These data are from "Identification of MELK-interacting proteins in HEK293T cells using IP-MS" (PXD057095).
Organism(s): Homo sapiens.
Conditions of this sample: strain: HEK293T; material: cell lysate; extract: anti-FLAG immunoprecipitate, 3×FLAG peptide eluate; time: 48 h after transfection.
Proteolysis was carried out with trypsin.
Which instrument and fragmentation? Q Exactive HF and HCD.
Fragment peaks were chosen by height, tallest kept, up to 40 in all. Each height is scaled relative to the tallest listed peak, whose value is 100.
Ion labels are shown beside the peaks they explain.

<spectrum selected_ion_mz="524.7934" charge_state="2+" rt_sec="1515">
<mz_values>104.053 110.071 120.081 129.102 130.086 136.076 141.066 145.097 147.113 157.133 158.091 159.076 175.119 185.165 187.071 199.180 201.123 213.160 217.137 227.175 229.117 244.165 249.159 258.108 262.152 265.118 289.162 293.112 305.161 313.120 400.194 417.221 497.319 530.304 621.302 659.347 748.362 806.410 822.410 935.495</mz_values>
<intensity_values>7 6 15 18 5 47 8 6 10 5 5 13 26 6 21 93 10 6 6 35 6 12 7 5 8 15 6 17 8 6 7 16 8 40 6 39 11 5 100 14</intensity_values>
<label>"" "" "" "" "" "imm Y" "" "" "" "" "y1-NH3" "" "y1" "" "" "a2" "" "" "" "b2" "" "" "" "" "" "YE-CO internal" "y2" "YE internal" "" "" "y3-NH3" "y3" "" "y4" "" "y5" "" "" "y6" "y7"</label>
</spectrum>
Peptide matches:
#1 LLYEIQNR | 99%
Modifications: none | Error: +0.9 ppm | Intensity explained: 67% | Cleavages seen: 7 of 7 | Protein's organism: Homo sapiens | Stretches of unproven order: none